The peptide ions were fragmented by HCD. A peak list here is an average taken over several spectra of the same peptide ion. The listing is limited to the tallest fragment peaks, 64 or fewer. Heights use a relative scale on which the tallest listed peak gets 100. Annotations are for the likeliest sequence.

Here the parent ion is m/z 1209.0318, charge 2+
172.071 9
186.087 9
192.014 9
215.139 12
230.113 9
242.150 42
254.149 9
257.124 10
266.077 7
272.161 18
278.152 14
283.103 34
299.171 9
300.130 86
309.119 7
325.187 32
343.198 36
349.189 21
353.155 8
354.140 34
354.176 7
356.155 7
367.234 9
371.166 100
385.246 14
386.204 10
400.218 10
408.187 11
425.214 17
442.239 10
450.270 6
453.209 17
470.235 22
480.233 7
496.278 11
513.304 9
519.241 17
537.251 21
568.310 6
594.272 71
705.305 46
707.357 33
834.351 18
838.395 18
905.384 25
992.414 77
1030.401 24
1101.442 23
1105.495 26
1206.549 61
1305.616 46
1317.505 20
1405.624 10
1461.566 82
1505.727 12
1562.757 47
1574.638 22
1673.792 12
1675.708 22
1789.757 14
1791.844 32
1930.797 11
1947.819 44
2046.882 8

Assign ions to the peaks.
[(172.071, "b2"), (186.087, "int. GQ"), (215.139, "int. TI"), (254.149, "int. TIG-H2O"), (257.124, "int. GQA"), (272.161, "int. TIG"), (278.152, "y2"), (283.103, "b3-NH3"), (299.171, "int. QAV"), (300.130, "b3"), (349.189, "y3"), (353.155, "b4-H2O"), (354.140, "b4-NH3"), (371.166, "b4"), (386.204, "int. NTIG"), (442.239, "a5"), (453.209, "b5-NH3"), (470.235, "b5"), (1030.401, "y9"), (1101.442, "y10"), (1461.566, "y14"), (1574.638, "y15"), (1675.708, "y16"), (1789.757, "y17"), (1930.797, "y19-NH3"), (1947.819, "y19"), (2046.882, "y20")]

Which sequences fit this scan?
NGQAVGTNTIGSSEAC[Carbamidomethyl]M[Oxidation]LGGM[Oxidation]AMK (firm)